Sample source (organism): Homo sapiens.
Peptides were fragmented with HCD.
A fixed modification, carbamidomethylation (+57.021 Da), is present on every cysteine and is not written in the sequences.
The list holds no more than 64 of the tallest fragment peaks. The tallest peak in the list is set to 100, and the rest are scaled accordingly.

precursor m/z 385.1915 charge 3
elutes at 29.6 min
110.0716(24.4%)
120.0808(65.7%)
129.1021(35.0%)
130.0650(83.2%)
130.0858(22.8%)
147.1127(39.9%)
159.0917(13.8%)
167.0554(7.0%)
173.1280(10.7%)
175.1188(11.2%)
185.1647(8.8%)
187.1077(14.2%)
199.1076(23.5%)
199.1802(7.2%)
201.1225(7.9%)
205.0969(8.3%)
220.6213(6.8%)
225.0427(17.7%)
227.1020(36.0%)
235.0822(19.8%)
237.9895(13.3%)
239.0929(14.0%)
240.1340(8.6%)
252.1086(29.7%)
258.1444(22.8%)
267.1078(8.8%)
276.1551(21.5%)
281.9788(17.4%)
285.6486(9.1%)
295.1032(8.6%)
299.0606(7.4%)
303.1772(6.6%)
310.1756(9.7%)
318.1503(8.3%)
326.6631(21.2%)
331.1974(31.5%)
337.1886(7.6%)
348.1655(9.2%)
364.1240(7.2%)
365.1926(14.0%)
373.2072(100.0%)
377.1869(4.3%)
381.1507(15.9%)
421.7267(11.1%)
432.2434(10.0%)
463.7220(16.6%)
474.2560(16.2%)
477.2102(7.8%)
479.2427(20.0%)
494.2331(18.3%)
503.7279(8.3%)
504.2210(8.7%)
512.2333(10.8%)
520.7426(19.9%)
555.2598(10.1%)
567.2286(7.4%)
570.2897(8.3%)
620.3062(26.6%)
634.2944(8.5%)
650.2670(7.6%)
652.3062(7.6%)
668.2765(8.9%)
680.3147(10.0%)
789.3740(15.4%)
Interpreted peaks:
mz,ion
373.21,y3
147.11,y1
129.10,y1-H2O
110.07,immonium H
130.09,y1-NH3
258.14,y2-H2O
276.16,y2
520.74,y8(2+)
494.23,b4
463.72,y7(2+)
474.26,y4
381.15,internal-NHE
789.37,y6
187.11,y3(2+)
365.19,b3
159.09,immonium W
512.23,y8-NH3(2+)
680.31,b5
348.17,b3-NH3
477.21,b4-NH3
567.23,internal-NHEW
Candidates, best first:
1. LNHEWTPEK - firm, 99%
Modifications: none; Calculated monoisotopic mass: 1152.5564 Da; Share of listed intensity explained: 41%; Bond coverage: 8 of 8; Organism: Homo sapiens; Measured neutral mass: 1152.553 Da